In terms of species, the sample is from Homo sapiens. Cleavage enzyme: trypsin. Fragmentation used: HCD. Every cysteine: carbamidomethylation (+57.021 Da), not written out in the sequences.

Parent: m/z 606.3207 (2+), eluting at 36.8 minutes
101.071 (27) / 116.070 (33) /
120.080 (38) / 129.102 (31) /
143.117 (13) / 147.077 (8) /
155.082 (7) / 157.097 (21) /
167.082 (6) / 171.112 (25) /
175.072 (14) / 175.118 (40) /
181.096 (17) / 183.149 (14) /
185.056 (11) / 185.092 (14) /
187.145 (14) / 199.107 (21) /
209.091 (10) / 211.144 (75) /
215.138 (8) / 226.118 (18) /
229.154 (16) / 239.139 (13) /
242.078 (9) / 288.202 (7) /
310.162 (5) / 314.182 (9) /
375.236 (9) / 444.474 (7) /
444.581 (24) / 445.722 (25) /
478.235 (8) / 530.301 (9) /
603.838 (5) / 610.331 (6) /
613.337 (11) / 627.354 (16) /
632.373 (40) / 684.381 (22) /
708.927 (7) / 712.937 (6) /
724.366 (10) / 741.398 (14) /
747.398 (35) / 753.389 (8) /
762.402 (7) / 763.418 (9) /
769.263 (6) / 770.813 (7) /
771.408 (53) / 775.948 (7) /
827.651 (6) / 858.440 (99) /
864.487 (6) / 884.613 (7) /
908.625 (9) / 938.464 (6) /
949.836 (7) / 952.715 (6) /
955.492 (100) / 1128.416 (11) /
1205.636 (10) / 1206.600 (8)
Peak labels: 955.492 is y9+ | 858.440 is y8+ | 771.408 is y7+ | 175.118 is y1+ | 116.070 is a1+ | 101.071 is imm. Q | 684.381 is y6+ | 627.354 is y5+ | 229.154 is a2+ | 239.139 is b2-H2O+ | 530.301 is y4+ | 314.182 is y5++ | 288.202 is y2+ | 938.464 is y9-NH3+ | 610.331 is y5-NH3+
Best match: [Acetyl]-TLPSSGPQNLR (secure)
Molecular formula: C51H86N16O18
Protein: Collagen alpha-1(XIV) chain (COL14A1, Q05707)
Location: 826-836
Species: Homo sapiens
Observed mass: 1210.627 Da
Residues the ladder does not order: T1-L2, Q8-N9